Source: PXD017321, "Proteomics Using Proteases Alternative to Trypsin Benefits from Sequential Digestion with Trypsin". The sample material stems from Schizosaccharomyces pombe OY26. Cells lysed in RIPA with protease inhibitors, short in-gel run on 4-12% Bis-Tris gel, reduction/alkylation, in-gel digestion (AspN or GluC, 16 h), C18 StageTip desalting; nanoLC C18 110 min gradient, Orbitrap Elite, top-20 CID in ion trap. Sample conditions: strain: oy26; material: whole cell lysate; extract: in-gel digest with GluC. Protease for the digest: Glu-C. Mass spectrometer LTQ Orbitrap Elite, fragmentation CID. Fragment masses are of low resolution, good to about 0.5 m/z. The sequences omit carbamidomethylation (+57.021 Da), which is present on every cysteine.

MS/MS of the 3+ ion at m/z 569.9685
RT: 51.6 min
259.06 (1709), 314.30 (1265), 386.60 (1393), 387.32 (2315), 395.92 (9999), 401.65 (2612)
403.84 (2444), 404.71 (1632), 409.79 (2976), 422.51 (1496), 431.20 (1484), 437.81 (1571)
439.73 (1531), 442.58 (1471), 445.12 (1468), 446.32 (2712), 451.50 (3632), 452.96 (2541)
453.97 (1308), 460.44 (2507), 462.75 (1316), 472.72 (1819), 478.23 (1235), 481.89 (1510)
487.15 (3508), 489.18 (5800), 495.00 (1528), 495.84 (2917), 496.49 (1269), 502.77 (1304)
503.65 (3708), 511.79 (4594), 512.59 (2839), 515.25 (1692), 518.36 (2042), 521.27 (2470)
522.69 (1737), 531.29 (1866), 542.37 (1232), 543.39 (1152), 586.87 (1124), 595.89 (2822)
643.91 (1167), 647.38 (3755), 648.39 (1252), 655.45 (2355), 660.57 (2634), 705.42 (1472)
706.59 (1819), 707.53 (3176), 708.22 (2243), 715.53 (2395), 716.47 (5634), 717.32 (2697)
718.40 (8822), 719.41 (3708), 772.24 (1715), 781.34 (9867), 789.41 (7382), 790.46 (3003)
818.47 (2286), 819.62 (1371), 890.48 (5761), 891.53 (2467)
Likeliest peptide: KREQLYTAAEKIEE (0.50); else KREQIYTAAEKIEE (0.50)
The sequence fits with Ile and with Leu.
Measured neutral mass: 1706.884 Da
Fragment matches for the first candidate:
- 518.36: y4
- 647.38: y5
- 718.40: y6
- 789.41: y7
- 890.48: y8
- 542.37: b4
- 655.45: b5
- 818.47: b6
- 409.79: b6^2
- 460.44: b7^2
- 495.84: b8^2
- 531.29: b9^2
- 595.89: b10^2
- 716.47: b12^2
- 781.34: b13^2
- 451.50: b7-H2O^2
- 707.53: b12-H2O^2
- 648.39: y5 isotope
- 719.41: y6 isotope
- 819.62: b6 isotope
- 891.53: y8 isotope